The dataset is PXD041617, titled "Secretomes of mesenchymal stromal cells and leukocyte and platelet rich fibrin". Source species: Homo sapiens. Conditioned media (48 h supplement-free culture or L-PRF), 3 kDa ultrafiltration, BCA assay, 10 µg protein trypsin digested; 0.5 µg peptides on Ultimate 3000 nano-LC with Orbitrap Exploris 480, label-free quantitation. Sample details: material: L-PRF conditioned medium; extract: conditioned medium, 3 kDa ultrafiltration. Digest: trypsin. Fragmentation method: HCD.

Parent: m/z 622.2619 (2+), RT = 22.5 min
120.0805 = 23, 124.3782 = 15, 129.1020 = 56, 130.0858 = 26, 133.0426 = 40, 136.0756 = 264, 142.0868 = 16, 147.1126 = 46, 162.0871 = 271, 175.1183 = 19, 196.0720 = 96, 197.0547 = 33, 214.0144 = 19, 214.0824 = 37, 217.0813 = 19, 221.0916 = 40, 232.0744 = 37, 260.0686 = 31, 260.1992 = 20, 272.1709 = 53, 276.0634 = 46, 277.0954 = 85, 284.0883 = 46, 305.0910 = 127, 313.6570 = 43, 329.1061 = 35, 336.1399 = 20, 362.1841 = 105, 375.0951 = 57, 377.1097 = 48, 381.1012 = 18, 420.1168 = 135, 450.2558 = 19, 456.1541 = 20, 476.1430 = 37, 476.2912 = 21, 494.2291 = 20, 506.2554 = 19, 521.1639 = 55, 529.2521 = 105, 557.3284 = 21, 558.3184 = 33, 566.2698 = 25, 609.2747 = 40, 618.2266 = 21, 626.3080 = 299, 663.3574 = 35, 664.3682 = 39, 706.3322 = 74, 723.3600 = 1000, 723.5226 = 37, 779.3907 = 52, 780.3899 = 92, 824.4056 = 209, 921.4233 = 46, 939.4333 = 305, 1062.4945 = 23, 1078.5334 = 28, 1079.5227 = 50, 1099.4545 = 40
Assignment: (+57.02)-SC(+57.02)DTPPPC(+57.02)PR (fairly high, 85%) / another sequence or form (very low, 15%)
Elemental formula: C49H78N16O18S2
Monoisotopic mass: 1242.5121 Da
Intensity explained: 62%
Cleavages seen: 8 of 9
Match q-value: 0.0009
Species: Homo sapiens
Ions assigned: 133.0426 immonium C(cam); 175.1183 y1; 217.0813 internal DT; 272.1709 y2; 276.0634 internal C(+57.02)D; 277.0954 a2; 305.0910 b2; 313.6570 y5^2+; 362.1841 y6^2+; 377.1097 internal C(+57.02)DT; 420.1168 b3; 521.1639 b4; 529.2521 y4; 609.2747 y5-17; 626.3080 y5; 706.3322 y6-17; 723.3600 y6; 824.4056 y7; 921.4233 y8-18; 939.4333 y8; 1099.4545 y9